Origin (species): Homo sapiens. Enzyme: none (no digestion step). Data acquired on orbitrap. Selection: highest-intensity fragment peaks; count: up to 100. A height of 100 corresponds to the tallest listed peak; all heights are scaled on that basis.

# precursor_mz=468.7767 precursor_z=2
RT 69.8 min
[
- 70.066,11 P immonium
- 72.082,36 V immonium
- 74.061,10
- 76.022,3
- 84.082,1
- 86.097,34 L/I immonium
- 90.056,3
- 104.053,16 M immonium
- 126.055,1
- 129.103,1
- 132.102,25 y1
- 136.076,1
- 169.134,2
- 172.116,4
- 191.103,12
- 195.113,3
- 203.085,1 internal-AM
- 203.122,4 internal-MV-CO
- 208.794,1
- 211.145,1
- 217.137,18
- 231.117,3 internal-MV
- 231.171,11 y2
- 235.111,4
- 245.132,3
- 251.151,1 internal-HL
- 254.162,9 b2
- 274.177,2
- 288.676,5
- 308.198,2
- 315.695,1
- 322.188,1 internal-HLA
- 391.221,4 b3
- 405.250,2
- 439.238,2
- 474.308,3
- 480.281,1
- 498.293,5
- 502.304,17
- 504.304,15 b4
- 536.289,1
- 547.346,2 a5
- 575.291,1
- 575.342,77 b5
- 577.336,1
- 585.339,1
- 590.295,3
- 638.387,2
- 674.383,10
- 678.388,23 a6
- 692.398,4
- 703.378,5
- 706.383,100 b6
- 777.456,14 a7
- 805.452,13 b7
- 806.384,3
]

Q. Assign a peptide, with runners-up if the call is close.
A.
  RPHLAMVL 0.99
Probable second peptide in the scan: MLPPPPLTA/2 at m/z 468.76, with y1 90.056, y2 191.103, b2 245.132, b4 439.238, y5 498.293, b5 536.289, y7 692.398